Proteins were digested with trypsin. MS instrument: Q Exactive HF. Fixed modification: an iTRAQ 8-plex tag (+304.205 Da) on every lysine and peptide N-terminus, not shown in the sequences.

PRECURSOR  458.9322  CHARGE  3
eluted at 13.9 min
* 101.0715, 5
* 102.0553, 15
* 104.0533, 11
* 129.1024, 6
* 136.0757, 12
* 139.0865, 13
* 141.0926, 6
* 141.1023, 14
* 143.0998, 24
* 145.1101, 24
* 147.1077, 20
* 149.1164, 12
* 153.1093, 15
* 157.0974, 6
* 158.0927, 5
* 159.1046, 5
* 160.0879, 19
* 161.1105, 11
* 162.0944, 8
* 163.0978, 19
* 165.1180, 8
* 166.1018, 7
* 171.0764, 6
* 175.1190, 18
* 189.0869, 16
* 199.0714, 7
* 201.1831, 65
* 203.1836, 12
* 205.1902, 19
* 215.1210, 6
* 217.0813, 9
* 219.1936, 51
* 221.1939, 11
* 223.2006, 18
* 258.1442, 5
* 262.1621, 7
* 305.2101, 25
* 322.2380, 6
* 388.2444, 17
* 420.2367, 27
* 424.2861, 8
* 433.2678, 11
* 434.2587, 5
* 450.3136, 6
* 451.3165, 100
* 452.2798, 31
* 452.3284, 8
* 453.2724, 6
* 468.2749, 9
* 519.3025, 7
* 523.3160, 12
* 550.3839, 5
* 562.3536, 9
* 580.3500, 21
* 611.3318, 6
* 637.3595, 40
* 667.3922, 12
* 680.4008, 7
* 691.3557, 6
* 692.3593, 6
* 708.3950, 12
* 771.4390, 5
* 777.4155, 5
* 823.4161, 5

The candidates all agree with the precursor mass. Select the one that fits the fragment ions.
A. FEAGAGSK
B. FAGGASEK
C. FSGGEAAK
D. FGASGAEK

The peptide is FAGGASEK (B).

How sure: very strong
Peaks accounted for:
y1	451.3165
b4	637.3595
b1	452.2798
whole tag	305.2101
imm(E)	102.0553
y3	667.3922
b2	523.3160
b5	708.3950
y2-H2O	562.3536
a1	424.2861
a5	680.4008
b6-H2O	777.4155